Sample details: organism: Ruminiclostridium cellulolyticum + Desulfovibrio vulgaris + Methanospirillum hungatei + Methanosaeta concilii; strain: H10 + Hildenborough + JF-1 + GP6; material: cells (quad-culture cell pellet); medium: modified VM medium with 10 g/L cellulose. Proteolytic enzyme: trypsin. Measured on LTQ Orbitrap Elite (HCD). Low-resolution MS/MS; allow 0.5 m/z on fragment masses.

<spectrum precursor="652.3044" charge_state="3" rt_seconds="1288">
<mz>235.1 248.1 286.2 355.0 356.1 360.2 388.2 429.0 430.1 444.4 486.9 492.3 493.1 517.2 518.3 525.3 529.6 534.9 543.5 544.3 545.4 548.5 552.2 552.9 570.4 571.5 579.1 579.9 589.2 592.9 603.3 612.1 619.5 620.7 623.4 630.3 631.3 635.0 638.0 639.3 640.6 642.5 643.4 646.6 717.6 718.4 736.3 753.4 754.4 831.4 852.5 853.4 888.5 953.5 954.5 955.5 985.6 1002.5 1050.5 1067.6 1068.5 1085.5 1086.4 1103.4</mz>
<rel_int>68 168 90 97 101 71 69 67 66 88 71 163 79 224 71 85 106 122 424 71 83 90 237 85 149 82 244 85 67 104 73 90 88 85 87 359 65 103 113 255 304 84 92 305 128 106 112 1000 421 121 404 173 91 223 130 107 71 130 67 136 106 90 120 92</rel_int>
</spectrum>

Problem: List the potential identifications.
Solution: KDGSEISNGNTVNFEDTK
Probability: 99%

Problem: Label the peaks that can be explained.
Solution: [(248.1, "y2"), (360.2, "a4"), (388.2, "b4"), (492.3, "y4"), (517.2, "b5"), (518.3, "b5 13C"), (543.5, "b11-18^2"), (552.2, "b11^2"), (592.9, "b12-18^2"), (630.3, "b6"), (631.3, "b6 13C"), (639.3, "y5"), (646.6, "precursor-18^3"), (753.4, "y6"), (754.4, "y6 13C"), (831.4, "b8"), (852.5, "y7"), (853.4, "y7 13C"), (888.5, "b9"), (953.5, "y8"), (954.5, "y8 13C"), (985.6, "b10-17"), (1002.5, "b10"), (1050.5, "y9-17"), (1067.6, "y9"), (1068.5, "y9 13C"), (1085.5, "b11-18")]

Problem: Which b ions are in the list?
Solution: b4, b5, b6, b8, b9, b10 and b11.